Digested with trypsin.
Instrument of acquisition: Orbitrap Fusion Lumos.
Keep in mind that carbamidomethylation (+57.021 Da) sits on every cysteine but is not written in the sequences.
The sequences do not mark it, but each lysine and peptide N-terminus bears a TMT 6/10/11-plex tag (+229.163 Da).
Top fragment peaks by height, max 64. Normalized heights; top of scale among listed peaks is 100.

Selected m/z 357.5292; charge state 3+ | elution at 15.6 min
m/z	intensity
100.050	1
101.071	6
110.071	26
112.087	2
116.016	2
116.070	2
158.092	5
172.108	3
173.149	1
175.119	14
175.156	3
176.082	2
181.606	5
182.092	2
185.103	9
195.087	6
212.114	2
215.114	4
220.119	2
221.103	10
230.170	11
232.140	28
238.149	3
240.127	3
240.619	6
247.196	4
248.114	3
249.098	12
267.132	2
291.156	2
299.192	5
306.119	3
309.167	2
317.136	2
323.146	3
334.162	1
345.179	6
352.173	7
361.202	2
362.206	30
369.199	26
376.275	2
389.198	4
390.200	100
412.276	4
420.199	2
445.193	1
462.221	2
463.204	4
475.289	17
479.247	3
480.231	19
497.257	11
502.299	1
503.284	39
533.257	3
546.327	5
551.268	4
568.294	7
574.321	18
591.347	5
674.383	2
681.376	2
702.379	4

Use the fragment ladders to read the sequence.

Converting the precursor at m/z 357.5292 (3+) to neutral mass gives 1069.566 Da.

y ladder, read from the C-terminal end, beginning with water plus a proton (19.018):
y1 175.119: +156.101 = R
y2 232.140: +57.021 = G
y3 369.199: +137.059 = H
y4 497.257: +128.058 = Q
y5 568.294: +71.037 = A
y6 681.376: +113.082 = L/I
Subtract the last y ion from the whole peptide (MH+): 389.20 = C(+57.02) with the terminal +229.16

The b series goes from the N-terminus, and its starting value is a proton (1.007):
b1 390.200: +389.193 = C(+57.02) with the terminal +229.16
b2 503.284: +113.084 = L/I
b3 574.321: +71.037 = A
b4 702.379: +128.058 = Q
Remainder from the last b ion to MH+ minus water: 350.18 = a gap, not read here

The match is CLAQHGR (calculated mass 1069.565 Da). The ladders do not distinguish L from I.

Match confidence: 99%
Fragment matches:
101.071 Q immonium
110.071 H immonium
112.087 R-NH3 immonium
158.092 y1-NH3
175.119 y1
185.103 y3++
195.087 int. HG
215.114 y2-NH3
230.170 cleaved tag
232.140 y2
240.619 y4-NH3++
323.146 int. QHG
352.173 y3-NH3
362.206 a1
369.199 y3
390.200 b1
475.289 a2
479.247 y4-H2O
480.231 y4-NH3
497.257 y4
503.284 b2
546.327 a3
551.268 y5-NH3
568.294 y5
574.321 b3
674.383 a4
681.376 y6
702.379 b4